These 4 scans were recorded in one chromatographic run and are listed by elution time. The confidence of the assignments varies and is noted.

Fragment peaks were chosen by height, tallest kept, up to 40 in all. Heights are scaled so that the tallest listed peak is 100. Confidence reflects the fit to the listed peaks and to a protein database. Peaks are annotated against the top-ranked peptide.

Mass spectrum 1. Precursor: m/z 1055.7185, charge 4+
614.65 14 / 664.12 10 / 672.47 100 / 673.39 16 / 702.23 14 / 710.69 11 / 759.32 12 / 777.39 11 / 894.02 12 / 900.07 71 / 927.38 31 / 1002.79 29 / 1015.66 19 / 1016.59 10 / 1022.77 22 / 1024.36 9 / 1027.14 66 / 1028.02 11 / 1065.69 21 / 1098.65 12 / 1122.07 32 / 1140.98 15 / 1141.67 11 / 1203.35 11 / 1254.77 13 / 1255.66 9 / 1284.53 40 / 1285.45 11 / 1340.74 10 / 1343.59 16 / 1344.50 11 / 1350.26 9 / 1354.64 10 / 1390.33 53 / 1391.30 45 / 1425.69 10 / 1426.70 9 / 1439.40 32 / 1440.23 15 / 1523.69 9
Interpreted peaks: 777.39 [y7]; 1523.69 [y14]; 1439.40 [y27 2+]; 702.23 [b6]; 614.65 [b10 2+]; 1343.59 [b11 +D]; 672.47 [b11 2+]; 900.07 [b24 3+]; 759.32 [y7-H2O]; 1425.69 [y14-H3PO4]; 927.38 [y26 3+ or y27-H3PO4 3+]; 1284.53 [b36-H3PO4 3+ or y36-H3PO4 3+]; 1390.33 [y27-H3PO4 2+ or y26 2+]; 1344.50 [b11 iso1]; 1426.70 [y14-H3PO4 iso1]
Best hit: DREDADIQREDPQARPLEGSSSEDS(ph)PPEGQAPPSHSPR (very low) or DREDADIQREDPQARPLEGSSSEDSPPEGQAPPSHS(ph)PR (very low)

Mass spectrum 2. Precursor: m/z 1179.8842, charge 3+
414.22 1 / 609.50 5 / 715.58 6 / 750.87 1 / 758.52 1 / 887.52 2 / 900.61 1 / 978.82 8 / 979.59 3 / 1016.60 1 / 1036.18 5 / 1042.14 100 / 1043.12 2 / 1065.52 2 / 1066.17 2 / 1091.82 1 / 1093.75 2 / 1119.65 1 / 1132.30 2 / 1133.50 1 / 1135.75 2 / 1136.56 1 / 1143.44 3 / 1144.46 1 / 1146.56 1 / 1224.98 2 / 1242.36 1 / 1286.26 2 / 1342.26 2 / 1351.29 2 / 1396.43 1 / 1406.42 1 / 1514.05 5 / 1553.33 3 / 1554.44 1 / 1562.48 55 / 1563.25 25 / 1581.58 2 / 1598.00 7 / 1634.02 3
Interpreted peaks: 609.50 [y11 2+]; 715.58 [y13 2+ +PD]; 978.82 [y18 2+]; 1093.75 [y20 2+ +TE]; 1286.26 [y24 2+]; 1514.05 [y28 2+]; 1562.48 [y29 2+ +P]; 1042.14 [y29 3+]; 1598.00 [y30 2+ +A]; 1065.52 [y30 3+]; 1132.30 [y32 3+ +EA]; 414.22 [b5]; 1553.33 [y29-H2O 2+]
Best hit: AAEAAPPTQEAQGETEPTEQAPDALEQAADTSRR isolated at M+1 (fairly high)

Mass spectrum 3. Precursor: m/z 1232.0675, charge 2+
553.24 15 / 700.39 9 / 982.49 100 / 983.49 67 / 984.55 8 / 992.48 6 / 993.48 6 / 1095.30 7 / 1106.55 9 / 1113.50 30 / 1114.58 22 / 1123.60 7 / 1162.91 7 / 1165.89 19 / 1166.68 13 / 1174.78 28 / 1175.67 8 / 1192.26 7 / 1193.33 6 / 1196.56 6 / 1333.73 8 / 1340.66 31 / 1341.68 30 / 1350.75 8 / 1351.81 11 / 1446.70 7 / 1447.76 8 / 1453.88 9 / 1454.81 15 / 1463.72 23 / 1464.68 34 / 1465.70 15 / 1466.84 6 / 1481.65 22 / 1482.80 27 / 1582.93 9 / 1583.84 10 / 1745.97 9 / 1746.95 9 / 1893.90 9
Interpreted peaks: 982.49 [y8]; 1113.50 [y9 +M]; 1340.66 [y11 +LN]; 1453.88 [y12 +I]; 1582.93 [y13 +E]; 1745.97 [y14 +Y]; 1123.60 [b9]; 1350.75 [b11 +LN]; 1481.65 [b12 +M]; 553.24 [b5-H2O]; 700.39 [b6-H2O]; 992.48 [b8-H2O]; 993.48 [b8-NH3]; 1106.55 [b9-NH3]; 1333.73 [b11-NH3]; 1463.72 [b12-H2O]; 1464.68 [b12-NH3]; 983.49 [y8 iso1]; 1114.58 [y9 iso1]; 1341.68 [y11 iso1]; 1465.70 [b12-NH3 iso1]; 1583.84 [y13 iso1]; 1746.95 [y14 iso1]
Best hit: EQQNAFYEILNMPNLN(-nh3)EEQR (very low) or EQQNAFYEILNMPNLNEEQ(-nh3)R (very low) or EQQNAFYEILNMPN(-nh3)LNEEQR (very low)

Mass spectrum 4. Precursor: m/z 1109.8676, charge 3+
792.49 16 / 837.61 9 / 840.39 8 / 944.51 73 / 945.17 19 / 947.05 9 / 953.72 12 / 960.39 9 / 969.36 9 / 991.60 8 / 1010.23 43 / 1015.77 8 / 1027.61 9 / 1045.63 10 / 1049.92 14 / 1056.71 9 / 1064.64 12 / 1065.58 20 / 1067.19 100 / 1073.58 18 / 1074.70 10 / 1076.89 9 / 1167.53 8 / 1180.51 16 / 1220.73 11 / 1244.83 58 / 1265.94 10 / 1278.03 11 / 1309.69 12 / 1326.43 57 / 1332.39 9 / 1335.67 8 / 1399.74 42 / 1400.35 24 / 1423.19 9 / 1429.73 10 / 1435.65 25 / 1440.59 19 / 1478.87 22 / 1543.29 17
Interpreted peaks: 792.49 [y7]; 944.51 [y16 2+]; 1010.23 [y17 2+ +M]; 1067.19 [y18 2+ +N]; 1180.51 [y20 2+ +IL]; 1244.83 [y21 2+ +E]; 1326.43 [y22 2+ +Y]; 1399.74 [y23 2+ +F]; 1435.65 [y24 2+ +A]; 1478.87 [y25 2+ +S]; 840.39 [b7]; 969.36 [b8 +E]; 1309.69 [b11 +ILN]; 1440.59 [b12 +M]; 1045.63 [y9-H2O]; 1167.53 [a10]
Best hit: DQQSAFYEILNMPNLNEEQRN(deam)GFIQSLK (medium) or DQQSAFYEILNMPNLN(deam)EEQRNGFIQSLK (very low) or DQQSAFYEILNMPN(deam)LNEEQRNGFIQSLK (very low)

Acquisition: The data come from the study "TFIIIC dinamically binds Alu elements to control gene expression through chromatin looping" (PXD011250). Organism(s): Homo sapiens. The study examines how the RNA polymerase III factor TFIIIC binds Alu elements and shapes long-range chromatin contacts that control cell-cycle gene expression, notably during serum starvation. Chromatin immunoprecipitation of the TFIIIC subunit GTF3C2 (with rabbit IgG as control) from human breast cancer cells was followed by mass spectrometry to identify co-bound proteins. Experimental condition: extract: chromatin immunoprecipitation, on-bead tryptic digest. For digestion, trypsin was used. Spectra were acquired by CID fragmentation; the instrument was LTQ Orbitrap Velos. Fragment tolerance: 0.5 m/z.